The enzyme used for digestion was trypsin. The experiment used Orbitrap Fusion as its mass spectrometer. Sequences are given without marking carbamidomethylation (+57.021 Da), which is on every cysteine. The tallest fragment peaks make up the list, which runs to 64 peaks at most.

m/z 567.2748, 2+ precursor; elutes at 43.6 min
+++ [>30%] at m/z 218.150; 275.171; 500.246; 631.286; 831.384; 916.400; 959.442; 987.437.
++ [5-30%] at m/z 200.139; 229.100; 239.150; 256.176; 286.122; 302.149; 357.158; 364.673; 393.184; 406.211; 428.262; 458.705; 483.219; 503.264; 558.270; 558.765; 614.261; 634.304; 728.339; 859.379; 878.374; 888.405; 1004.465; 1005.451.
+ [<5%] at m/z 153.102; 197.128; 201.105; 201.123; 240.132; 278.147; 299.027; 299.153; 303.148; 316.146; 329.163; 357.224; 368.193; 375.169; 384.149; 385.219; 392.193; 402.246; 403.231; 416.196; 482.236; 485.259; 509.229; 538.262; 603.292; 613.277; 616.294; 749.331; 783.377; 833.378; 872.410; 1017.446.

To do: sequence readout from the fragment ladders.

Precursor at m/z 567.2748 and 2+, hence neutral mass 1132.535 Da.

For the y series, read from the C-terminus and start from water plus a proton (19.018):
y2 218.150: +199.132 = possibly A + K (order not shown)
y3 275.171: +57.021 = G
y4 406.211: +131.040 = M
y5 503.264: +97.053 = P
y6 634.304: +131.040 = M
y7 749.331: +115.027 = D
y8 878.374: +129.043 = E
Intact peptide (MH+) less the final y ion: 255.17 = possibly R + V (order not shown)

With a proton (1.007) as the starting point, the b ladder from the N-terminus reads:
b2 256.176: +255.169 = possibly R + V (order not shown)
b3 385.219: +129.043 = E
b4 500.246: +115.027 = D
b5 631.286: +131.040 = M
b6 728.339: +97.053 = P
b7 859.379: +131.040 = M
b8 916.400: +57.021 = G
b9 987.437: +71.037 = A
MH+ - H2O - last b ion: 128.09 = K

That gives [gap 255.169]EDMPMGAK; these steps do not settle the rest.

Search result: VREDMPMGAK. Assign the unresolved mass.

255.169: VR, 255.170 by calculation
Whole peptide: calculated 1132.537 Da, measured 1132.535.

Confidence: 99%
Annotation:
- 218.150: y2
- 275.171: y3
- 406.211: y4
- 503.264: y5
- 634.304: y6
- 749.331: y7
- 375.169: y7²⁺
- 878.374: y8
- 256.176: b2
- 385.219: b3
- 500.246: b4
- 631.286: b5
- 316.146: b5²⁺
- 728.339: b6
- 364.673: b6²⁺
- 859.379: b7
- 916.400: b8
- 458.705: b8²⁺
- 987.437: b9
- 200.139: y2-H2O
- 201.123: y2-NH3
- 1017.446: y9-NH3
- 509.229: y9-NH3²⁺
- 239.150: b2-NH3
- 368.193: b3-NH3
- 482.236: b4-H2O
- 483.219: b4-NH3
- 613.277: b5-H2O
- 614.261: b5-NH3
- 357.224: a3
- 603.292: a5
- 831.384: a7
- 888.405: a8
- 959.442: a9
- 558.270: parent-H2O²⁺
- 558.765: parent-NH3²⁺
- 201.105: internal-MP-CO
- 229.100: internal-MP
- 286.122: internal-PMG
- 357.158: internal-PMGA